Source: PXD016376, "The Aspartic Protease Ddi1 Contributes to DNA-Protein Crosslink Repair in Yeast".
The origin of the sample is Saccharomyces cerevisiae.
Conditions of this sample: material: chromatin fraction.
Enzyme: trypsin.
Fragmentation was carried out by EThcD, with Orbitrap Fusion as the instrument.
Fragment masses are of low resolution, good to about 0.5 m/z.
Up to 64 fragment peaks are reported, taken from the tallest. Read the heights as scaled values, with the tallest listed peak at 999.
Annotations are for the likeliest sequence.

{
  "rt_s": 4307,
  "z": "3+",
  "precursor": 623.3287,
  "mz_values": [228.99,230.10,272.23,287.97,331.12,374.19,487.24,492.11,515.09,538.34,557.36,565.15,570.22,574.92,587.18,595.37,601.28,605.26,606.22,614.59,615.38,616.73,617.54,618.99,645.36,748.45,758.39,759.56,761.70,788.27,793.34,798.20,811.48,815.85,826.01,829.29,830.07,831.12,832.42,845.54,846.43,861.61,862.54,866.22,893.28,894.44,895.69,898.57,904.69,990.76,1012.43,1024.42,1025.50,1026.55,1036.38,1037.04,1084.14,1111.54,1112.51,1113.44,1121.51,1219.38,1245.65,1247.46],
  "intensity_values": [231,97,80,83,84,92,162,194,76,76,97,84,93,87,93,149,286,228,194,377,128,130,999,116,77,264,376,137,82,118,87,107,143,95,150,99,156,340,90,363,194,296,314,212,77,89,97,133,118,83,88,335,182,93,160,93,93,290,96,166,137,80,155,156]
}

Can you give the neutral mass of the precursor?
The calculation (m/z − 1.00728) × 3 returns 1866.964 Da.

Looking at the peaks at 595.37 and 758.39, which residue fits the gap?
The peaks are 163.02 apart, matching tyrosine (Y) with residue mass 163.06.

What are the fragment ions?
z2 272.23, c3 374.19, c4 487.24, z5 595.37, c5 601.28, precursor-H2O 3+ 617.54, c6 or z12 2+ 748.45, z6 758.39, z13 2+ 798.20, z7 845.54, c8 1024.42, c9 1111.54, z9 1121.51

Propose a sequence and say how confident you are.
EQVLNFLYSYVSHLR 0.95

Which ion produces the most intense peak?
The annotation at m/z 617.54 is precursor-H2O 3+, which stands for the whole peptide after loss of water.

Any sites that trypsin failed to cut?
None.

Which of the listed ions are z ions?
z2, z5, z6, z7, z9 and z13.